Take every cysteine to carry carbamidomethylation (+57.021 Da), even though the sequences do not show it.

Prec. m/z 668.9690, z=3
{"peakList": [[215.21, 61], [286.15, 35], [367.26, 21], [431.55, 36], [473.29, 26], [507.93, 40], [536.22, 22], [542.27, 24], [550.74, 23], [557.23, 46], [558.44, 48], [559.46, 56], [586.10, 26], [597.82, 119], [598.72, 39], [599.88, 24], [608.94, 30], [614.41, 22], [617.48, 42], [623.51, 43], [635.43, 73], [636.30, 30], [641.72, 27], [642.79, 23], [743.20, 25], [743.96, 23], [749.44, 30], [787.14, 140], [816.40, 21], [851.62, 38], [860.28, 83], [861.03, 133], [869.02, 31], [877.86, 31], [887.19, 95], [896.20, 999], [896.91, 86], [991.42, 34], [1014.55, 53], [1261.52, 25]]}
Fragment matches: 557.23 is y_5, 816.40 is y_7, 1014.55 is y_9, 507.93 is y_9++, 1261.52 is y_11, 787.14 is y_14++, 860.28 is y_15++, 896.20 is y_16++, 597.82 is y_16+++, 215.21 is b_2, 286.15 is b_3, 991.42 is b_9, 887.19 is y_16-H2O++ or y_16-NH3++
ID: TLAFSSHSCPTCVGEHSK
Estimated confidence: very likely, 90%
Runners-up: none close
Modified residues: only the fixed ones
Elemental formula: C83H129N25O29S2
Mass error: +1.1 ppm
Intensity explained: 63%
Bonds covered: 7 of 17
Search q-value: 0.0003
Measured neutral mass: 2003.885 Da

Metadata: Origin (species): Sus scrofa domesticus. Sample details: strain: Pietrain; material: epididymal spermatozoa; health: mature fertile; fraction: gel band 17; extract: SDS extraction, SDS-PAGE in-gel tryptic digest. Proteins were subjected to digestion with trypsin. MS/MS on LTQ Orbitrap Velos, fragmentation by CID. Fragment tolerance: 0.5 m/z.